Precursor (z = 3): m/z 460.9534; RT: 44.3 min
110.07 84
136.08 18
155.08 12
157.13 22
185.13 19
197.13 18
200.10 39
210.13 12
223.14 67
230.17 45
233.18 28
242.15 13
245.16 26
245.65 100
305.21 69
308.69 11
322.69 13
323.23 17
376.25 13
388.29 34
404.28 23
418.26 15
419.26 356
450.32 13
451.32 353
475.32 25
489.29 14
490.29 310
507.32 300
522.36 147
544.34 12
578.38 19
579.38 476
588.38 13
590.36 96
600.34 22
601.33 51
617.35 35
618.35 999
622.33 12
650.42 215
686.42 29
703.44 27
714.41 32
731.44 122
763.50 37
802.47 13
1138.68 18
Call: [+304.2071]-NAQLAGAK[+304.2071]
Confidence: very high
PTMs: a TMTpro tag on the N-terminus and a TMTpro tag on K8
Monoisotopic mass: 1379.8382 Da
Precursor error: +0.1 ppm
Matched intensity: 77%
Bond coverage: 7 of 7
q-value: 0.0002
Source protein: Glutamate carboxypeptidase 2 (Folh1, P70627)
Location: 218-225
Species: Rattus norvegicus
Observed mass: 1379.838 Da
Order taken from the database: none
Peaks accounted for: 157.13 = internal LA-CO, 185.13 = internal LA, 200.10 = internal AQ, 242.15 = internal QL, 305.21 = whole tag, 419.26 = b1, 451.32 = y1, 490.29 = b2, 522.36 = y2, 579.38 = y3, 590.36 = a3, 600.34 = b3-H2O, 601.33 = b3-NH3, 618.35 = b3, 650.42 = y4, 703.44 = a4, 714.41 = b4-NH3, 731.44 = b4, 763.50 = y5, 802.47 = b5

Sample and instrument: Organism of origin: Rattus norvegicus. Experimental condition: material: hippocampus; time: young adult (8 weeks old at start); tmt mix: ethanol gavage and water gavage rats; fraction: 8. Protease: trypsin. MS/MS acquired on Q Exactive HF.